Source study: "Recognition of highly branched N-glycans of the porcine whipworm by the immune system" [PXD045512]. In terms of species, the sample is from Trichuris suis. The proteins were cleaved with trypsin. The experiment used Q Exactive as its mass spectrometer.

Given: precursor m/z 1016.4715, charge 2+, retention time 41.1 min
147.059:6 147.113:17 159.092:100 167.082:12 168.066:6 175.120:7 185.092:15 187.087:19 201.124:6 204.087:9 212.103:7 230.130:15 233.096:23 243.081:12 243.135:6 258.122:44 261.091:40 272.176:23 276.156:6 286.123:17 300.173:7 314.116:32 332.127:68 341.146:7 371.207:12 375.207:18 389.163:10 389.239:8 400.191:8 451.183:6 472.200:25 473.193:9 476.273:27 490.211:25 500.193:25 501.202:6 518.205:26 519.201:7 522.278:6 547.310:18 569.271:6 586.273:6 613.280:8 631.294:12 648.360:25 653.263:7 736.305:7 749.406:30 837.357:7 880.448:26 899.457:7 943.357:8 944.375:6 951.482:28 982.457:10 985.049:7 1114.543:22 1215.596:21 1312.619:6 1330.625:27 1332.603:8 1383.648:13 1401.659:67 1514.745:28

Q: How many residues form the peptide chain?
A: Residue count: 18.

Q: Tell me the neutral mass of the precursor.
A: Taking the proton mass 1.00728 off the m/z and then multiplying by 2 gives 2030.928 Da.

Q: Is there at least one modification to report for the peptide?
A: No, none to report.

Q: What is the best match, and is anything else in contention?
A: EMAWIADTYAMTTASLEK
ID confidence: 99%

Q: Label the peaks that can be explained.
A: y1 (147.11); imm. W (159.09); internal SL (201.12); internal AW-CO (230.13); a2 (233.10); b2-H2O (243.08); internal LE (243.14); internal AW (258.12); b2 (261.09); internal WI-CO (272.18); y2 (276.16); internal WI (300.17); b3-H2O (314.12); b3 (332.13); internal AWI (371.21); internal MAW (389.16); y3 (389.24); internal ADTY (451.18); y4 (476.27); a4 (490.21); b4-H2O (500.19); b4 (518.21); y5 (547.31); b5-H2O (613.28); b5 (631.29); y6 (648.36); y7 (749.41); y8 (880.45); y9 (951.48); y10 (1114.54); y11 (1215.60); y12-H2O (1312.62); y12 (1330.63); y13-H2O (1383.65); y13 (1401.66); y14 (1514.75)

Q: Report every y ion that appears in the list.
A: y1, y2, y3, y4, y5, y6, y7, y8, y9, y10, y11, y12, y13 and y14.

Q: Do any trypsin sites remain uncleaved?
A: Missed sites: 0.

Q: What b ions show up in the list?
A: b2, b3, b4 and b5.